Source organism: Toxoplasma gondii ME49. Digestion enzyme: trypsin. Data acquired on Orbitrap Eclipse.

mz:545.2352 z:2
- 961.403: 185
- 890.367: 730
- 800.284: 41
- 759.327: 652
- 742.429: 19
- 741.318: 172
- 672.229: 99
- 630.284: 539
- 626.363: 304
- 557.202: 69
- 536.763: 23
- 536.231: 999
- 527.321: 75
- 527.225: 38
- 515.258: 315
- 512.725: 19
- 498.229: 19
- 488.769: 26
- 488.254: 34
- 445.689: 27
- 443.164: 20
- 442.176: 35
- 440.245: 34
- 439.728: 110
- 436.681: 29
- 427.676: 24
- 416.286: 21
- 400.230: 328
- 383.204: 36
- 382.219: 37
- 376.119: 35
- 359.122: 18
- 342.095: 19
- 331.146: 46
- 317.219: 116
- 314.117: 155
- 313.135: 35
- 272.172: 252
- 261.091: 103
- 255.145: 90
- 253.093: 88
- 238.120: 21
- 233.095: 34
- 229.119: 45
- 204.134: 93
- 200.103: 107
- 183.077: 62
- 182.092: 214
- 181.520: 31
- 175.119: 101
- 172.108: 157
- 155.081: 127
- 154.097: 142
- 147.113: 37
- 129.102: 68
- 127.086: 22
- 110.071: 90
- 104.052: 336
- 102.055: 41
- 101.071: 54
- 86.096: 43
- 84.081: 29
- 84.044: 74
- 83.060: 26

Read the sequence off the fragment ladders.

Precursor: m/z 545.2352; charge: 2+; neutral mass: 1088.456 Da.

From the C-terminus, the y series, with water plus one proton (19.018) as its origin:
y1 175.119: +156.101 = R
y2 272.172: +97.053 = P
y3 400.230: +128.058 = Q
y4 515.258: +115.028 = D
y5 630.284: +115.026 = D
y6 759.327: +129.043 = E
y7 890.367: +131.040 = M
y8 961.403: +71.036 = A
Going from the last y ion to the whole peptide (MH+): 128.06 = Q

Reading from the N-terminal end, the b series starts at a proton (1.007):
b2 200.103: +199.096 = maybe A + Q; order not shown
b3 331.146: +131.043 = M

The spectrum matches QAMEDDQPR, whose calculated mass is 1088.456 Da.

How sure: 0.99
Peak assignments:
- y1+, 175.119
- y2+, 272.172
- y3+, 400.230
- y4+, 515.258
- y5+, 630.284
- y6+, 759.327
- y7+, 890.367
- y7++, 445.689
- y8+, 961.403
- b2+, 200.103
- b3+, 331.146
- y2-NH3+, 255.145
- y3-H2O+, 382.219
- y3-NH3+, 383.204
- y4-NH3+, 498.229
- y6-H2O+, 741.318
- y7-H2O++, 436.681
- b2-H2O+, 182.092
- b2-NH3+, 183.077
- b3-H2O+, 313.135
- b3-NH3+, 314.117
- b4-H2O+, 442.176
- b4-NH3+, 443.164
- b5-H2O+, 557.202
- b6-H2O+, 672.229
- b7-H2O+, 800.284
- a1+, 101.071
- a2+, 172.108
- precursor-H2O++, 536.231
- int. ME-CO, 233.095
- int. ME, 261.091
- int. DDQ, 359.122
- int. MED, 376.119
- imm E-H2O, 84.044
- imm E, 102.055
- imm M, 104.052